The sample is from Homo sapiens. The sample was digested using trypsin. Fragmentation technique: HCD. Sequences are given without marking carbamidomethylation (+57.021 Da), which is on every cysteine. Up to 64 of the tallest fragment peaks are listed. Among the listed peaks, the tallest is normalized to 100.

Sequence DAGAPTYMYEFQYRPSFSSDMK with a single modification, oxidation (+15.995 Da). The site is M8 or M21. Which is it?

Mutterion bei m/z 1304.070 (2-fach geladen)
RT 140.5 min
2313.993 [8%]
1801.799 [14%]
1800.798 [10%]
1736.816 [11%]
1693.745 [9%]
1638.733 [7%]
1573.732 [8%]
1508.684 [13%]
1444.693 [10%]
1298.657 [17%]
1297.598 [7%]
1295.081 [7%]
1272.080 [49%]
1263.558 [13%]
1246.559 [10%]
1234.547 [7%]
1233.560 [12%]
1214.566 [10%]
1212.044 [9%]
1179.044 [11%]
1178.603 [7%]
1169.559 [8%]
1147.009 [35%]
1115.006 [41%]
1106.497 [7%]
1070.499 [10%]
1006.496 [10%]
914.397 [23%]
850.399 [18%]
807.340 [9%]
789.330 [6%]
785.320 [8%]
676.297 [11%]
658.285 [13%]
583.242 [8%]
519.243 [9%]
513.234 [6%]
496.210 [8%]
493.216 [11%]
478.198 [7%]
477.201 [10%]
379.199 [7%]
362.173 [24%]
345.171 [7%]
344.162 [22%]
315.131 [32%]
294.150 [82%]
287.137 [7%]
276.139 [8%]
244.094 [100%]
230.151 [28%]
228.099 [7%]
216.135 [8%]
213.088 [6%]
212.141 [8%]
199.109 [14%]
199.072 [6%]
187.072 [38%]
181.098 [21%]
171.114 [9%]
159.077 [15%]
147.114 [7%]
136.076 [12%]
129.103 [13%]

Putting the modification on M21 matches y2+ at 294.150, y8+ at 914.397 and y12+ at 1508.684; putting it on M8 does not. The modification is assigned to M21: DAGAPTYMYEFQYRPSFSSDM[Oxidation]K.

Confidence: 99%
What each peak is:
m/z 147.114: y1+
m/z 294.150: y2+
m/z 496.210: y4+
m/z 583.242: y5+
m/z 914.397: y8+
m/z 1070.499: y9+
m/z 1233.560: y10+
m/z 1508.684: y12+
m/z 1800.798: y14+
m/z 1147.009: y18++
m/z 1246.559: y21++
m/z 187.072: b2+
m/z 244.094: b3+
m/z 315.131: b4+
m/z 513.234: b6+
m/z 676.297: b7+
m/z 807.340: b8+
m/z 1693.745: b14+
m/z 2313.993: b20+
m/z 129.103: y1-H2O+
m/z 230.151: y2-CH4SO+
m/z 276.139: y2-H2O+
m/z 478.198: y4-H2O+
m/z 519.243: y5-CH4SO+
m/z 850.399: y8-CH4SO+
m/z 1006.496: y9-CH4SO+
m/z 1169.559: y10-CH4SO+
m/z 1444.693: y12-CH4SO+
m/z 1573.732: y13-CH4SO+
m/z 1115.006: y18-CH4SO++
m/z 658.285: b7-H2O+
m/z 789.330: b8-H2O+
m/z 159.077: a2+
m/z 287.137: a4+
m/z 171.114: int PT-CO
m/z 181.098: int PT-H2O
m/z 199.109: int PT
m/z 344.162: int PTY-H2O
m/z 362.173: int PTY
m/z 493.216: int PTYM
m/z 785.320: int PTYMYE
m/z 136.076: imm Y
m/z 1801.799: y14+ M+1